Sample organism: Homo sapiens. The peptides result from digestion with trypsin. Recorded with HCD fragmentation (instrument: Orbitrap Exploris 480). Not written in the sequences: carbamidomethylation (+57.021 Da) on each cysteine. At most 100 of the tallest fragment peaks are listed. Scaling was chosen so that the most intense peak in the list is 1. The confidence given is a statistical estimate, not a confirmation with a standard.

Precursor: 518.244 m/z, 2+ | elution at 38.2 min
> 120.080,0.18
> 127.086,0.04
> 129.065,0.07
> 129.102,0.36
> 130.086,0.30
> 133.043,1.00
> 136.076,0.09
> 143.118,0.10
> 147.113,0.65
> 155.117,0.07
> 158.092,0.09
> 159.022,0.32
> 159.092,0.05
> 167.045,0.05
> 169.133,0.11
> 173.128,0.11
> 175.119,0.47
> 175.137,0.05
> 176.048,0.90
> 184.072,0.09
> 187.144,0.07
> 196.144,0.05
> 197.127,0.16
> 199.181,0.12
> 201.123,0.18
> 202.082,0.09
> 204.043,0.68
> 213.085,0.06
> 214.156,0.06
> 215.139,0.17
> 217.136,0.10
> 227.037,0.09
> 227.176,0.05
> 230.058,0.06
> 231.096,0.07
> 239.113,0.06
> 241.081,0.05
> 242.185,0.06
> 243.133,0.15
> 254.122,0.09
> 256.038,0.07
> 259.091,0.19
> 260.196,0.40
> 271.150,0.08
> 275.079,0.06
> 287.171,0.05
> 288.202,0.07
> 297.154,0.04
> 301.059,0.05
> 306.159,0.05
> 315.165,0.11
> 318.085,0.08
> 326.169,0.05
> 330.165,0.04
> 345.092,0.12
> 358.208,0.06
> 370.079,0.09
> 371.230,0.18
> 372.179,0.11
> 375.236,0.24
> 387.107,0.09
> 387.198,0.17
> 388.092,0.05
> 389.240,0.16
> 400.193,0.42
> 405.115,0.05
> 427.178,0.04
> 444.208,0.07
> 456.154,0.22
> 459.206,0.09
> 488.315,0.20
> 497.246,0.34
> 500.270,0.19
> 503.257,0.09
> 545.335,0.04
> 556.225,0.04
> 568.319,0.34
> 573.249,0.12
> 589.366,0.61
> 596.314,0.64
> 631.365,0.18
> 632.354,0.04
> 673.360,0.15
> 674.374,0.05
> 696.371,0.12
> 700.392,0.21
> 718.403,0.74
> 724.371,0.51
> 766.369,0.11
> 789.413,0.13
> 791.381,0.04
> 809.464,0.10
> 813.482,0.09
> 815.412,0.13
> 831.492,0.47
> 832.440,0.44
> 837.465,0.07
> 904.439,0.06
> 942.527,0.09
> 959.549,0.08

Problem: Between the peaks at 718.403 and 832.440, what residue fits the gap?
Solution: Between the peaks lies a gap of 114.037, matching asparagine (N), for which the residue mass is 114.043.

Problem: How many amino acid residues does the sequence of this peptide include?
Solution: The peptide has 8 residues.

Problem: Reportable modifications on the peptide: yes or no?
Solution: Yes. To be listed: carbamylation on the N-terminus.

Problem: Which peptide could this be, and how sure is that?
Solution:
  (+43.01)-CNSLEEIK (high)

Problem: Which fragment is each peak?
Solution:
C(cam) immonium: 133.043
a_1: 176.048
y_6: 718.403
b_1: 204.043
y_1: 147.113
y_7: 832.440
y_2: 260.196
y_1-H2O: 129.102
y_1-NH3: 130.086
y_6-H2O: 700.392
y_4-H2O: 500.270
y_3-H2O: 371.230
y_5: 631.365
y_3: 389.240
y_7-NH3: 815.412
internal LEE: 372.179
internal NSL: 315.165
b_3-H2O: 387.107
internal SLEE: 459.206
b_2: 318.085
internal NSLE: 444.208
y_2-H2O: 242.185
b_3-NH3: 388.092
b_3: 405.115
b_2-NH3: 301.059
internal SLE: 330.165
internal NSL-H2O: 297.154

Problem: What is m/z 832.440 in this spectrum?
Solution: m/z 832.440 = y_7; the last 7 residues (NSLEEIK), charge 1+.

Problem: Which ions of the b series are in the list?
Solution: b1, b2 and b3.

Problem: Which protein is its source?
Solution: Spectrin alpha chain, non-erythrocytic 1 (SPTAN1, Q13813), residues 2120 to 2127.